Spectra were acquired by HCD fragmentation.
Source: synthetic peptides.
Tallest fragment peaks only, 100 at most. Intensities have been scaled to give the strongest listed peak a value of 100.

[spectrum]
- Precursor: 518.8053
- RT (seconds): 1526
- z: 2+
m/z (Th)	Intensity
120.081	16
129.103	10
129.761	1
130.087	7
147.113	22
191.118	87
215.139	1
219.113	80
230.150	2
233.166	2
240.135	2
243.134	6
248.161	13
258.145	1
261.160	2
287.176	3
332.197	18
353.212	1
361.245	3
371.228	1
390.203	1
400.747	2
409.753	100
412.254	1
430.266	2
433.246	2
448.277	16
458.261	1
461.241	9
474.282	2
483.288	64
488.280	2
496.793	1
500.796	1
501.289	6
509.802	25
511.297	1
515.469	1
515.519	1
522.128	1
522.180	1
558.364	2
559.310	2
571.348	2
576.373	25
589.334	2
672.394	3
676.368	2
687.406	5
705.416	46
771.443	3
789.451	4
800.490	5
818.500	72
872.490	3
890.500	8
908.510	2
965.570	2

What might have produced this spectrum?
{"AFLEKSLTK": "99%"}

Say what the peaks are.
120.081 (imm. F) | 129.103 (y(1)-H2O) | 130.087 (y(1)-NH3) | 147.113 (y(1)) | 191.118 (a(2)) | 215.139 (internal LT) | 219.113 (b(2)) | 230.150 (y(2)-H2O) | 233.166 (internal FL-CO) | 240.135 (internal EK-H2O) | 243.134 (internal LE) | 248.161 (y(2)) | 258.145 (internal EK) | 261.160 (internal FL) | 332.197 (b(3)) | 353.212 (y(6)²⁺) | 361.245 (y(3)) | 371.228 (internal LEK) | 390.203 (internal FLE) | 400.747 (y(7)-H2O²⁺) | 409.753 (y(7)²⁺) | 430.266 (y(4)-H2O) | 433.246 (a(4)) | 448.277 (y(4)) | 458.261 (internal LEKS) | 461.241 (b(4)) | 474.282 (y(8)-H2O²⁺) | 483.288 (y(8)²⁺) | 509.802 (precursor-H2O²⁺) | 558.364 (y(5)-H2O) | 576.373 (y(5)) | 589.334 (b(5)) | 676.368 (b(6)) | 687.406 (y(6)-H2O) | 705.416 (y(6)) | 771.443 (b(7)-H2O) | 789.451 (b(7)) | 800.490 (y(7)-H2O) | 818.500 (y(7)) | 872.490 (b(8)-H2O) | 890.500 (b(8)) | 965.570 (y(8))

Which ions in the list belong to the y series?
y1, y2, y3, y4, y5, y6, y7 and y8.

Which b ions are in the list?
b2, b3, b4, b5, b6, b7 and b8.